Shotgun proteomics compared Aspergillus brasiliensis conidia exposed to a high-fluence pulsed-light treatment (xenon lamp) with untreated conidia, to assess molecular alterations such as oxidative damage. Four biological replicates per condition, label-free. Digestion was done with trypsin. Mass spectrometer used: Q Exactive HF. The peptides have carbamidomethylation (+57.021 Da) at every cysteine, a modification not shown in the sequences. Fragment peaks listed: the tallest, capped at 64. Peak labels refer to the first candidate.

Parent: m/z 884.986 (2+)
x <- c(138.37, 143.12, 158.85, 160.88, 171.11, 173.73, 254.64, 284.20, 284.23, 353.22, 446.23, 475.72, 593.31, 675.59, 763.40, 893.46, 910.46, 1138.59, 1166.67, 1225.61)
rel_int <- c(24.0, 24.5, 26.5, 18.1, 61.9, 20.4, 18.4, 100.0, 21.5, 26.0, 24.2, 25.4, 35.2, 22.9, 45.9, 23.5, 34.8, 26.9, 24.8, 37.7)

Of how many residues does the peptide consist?
16 residues.

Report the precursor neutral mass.
1767.957 Da, found by subtracting 1.00728 from the m/z and multiplying the difference by 2.

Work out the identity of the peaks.
y4 446.23, y5 593.31, y7 763.40, y8 910.46, y10 1138.59, y11 1225.61, b2 171.11, b3 284.20, y8-NH3 893.46, a2 143.12

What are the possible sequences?
AVLFLSDIFGLFNNAK (almost certain, 99%)

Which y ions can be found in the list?
y4, y5, y7, y8, y10 and y11.